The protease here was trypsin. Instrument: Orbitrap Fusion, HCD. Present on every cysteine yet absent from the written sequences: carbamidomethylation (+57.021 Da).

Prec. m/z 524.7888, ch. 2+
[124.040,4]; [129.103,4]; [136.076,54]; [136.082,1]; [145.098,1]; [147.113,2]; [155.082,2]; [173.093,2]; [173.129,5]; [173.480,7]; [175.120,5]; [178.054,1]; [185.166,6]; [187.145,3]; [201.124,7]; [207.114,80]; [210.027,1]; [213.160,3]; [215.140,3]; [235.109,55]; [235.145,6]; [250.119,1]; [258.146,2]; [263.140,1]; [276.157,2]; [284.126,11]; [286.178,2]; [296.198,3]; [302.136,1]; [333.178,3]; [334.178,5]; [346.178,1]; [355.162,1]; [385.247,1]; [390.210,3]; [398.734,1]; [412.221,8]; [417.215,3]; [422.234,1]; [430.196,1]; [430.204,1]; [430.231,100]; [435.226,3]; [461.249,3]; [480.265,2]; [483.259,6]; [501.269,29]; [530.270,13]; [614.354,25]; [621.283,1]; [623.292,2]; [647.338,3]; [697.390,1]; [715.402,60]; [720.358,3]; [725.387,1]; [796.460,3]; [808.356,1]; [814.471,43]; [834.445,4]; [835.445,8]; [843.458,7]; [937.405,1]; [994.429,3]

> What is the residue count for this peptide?
It has 10 residues.

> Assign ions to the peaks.
y1+ 147.113, y2+ 276.157, y3+ 333.178, y4+ 430.231, y5+ 501.269, y6+ 614.354, y7+ 715.402, y8+ 814.471, b2+ 235.109, b3+ 334.178, b4+ 435.226, y1-H2O+ 129.103, y2-H2O+ 258.146, y4-H2O+ 412.221, y5-H2O+ 483.259, y7-H2O+ 697.390, y8-H2O+ 796.460, y8-H2O++ 398.734, y9-H2O++ 480.265, b4-H2O+ 417.215, a2+ 207.114, int(PG) 155.082, int(VT-CO) 173.129, int(TL-CO) 187.145, int(VT) 201.124, int(TL) 215.140, int(YV-CO) 235.145, int(YV) 263.140, int(PGE) 284.126, int(TLA) 286.178, int(APGE) 355.162, int(VTLA) 385.247, immonium Y 136.076

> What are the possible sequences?
1) AYVTLAPGEK (near certain)

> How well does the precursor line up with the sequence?
With a calculated m/z of 524.7873, the error comes to +2.8 ppm.

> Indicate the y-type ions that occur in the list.
y1, y2, y3, y4, y5, y6, y7 and y8.

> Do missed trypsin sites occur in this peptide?
None were missed.